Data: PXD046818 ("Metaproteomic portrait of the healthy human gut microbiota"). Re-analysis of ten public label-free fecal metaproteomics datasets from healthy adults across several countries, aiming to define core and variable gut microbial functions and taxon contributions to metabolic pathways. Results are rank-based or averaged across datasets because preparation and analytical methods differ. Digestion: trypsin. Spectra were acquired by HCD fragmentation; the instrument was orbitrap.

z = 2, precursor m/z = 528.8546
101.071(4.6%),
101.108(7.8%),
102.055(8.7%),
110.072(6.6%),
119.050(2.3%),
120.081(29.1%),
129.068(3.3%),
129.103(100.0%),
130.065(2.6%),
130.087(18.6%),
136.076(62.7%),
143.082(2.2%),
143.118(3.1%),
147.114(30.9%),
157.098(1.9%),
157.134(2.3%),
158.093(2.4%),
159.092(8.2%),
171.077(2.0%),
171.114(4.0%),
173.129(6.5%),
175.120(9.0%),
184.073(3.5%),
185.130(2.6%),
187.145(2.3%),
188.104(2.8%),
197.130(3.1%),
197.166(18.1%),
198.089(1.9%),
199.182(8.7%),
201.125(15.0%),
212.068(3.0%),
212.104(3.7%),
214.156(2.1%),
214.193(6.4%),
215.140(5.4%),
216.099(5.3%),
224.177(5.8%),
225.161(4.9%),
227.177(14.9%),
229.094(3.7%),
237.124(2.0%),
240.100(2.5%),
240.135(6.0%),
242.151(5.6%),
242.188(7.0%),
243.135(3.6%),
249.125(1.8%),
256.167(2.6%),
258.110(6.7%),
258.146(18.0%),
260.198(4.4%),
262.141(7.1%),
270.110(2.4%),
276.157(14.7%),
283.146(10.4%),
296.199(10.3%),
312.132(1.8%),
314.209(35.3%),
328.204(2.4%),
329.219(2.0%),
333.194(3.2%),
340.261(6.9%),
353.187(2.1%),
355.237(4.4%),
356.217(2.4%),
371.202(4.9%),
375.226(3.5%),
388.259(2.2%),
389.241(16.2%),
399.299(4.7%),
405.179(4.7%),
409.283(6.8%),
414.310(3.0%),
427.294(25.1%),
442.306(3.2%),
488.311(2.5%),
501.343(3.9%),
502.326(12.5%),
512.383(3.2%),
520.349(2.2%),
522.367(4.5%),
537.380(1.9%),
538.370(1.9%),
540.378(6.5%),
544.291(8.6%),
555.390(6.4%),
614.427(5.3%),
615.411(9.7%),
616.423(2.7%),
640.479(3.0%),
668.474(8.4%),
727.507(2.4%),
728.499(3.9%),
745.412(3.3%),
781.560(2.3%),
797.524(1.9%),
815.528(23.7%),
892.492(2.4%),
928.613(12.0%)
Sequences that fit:
#1 KLSILLLEK [firm]
Modified residues: none
Formula: C50H93N11O13
Calculated monoisotopic mass: 1055.6954 Da
Mass error: -0.7 ppm
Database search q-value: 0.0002
Observed mass: 1055.695 Da
Order not shown by the fragments: none
Interpreted peaks:
y1-H2O+	129.103
int LSI	314.209
y1+	147.114
int LSIL	427.294
y7+	815.528
y1-NH3+	130.087
y2-H2O+	258.146
y3+	389.241
y2+	276.157
y4+	502.326
y8+	928.613
int LSI-H2O	296.199
y5+	615.411
imm. E	102.055
b6+	668.474
a1+	101.108
b2+	242.188
int ILL	340.261
a2+	214.193
b5+	555.390
b2-H2O+	224.177
b2-NH3+	225.161
y6+	728.499
b4+	442.306
a6+	640.479
a4+	414.310
int LLE	356.217
b7+	781.560
precursor-NH3++	520.349
b3+	329.219
y7-H2O+	797.524
b5-H2O+	537.380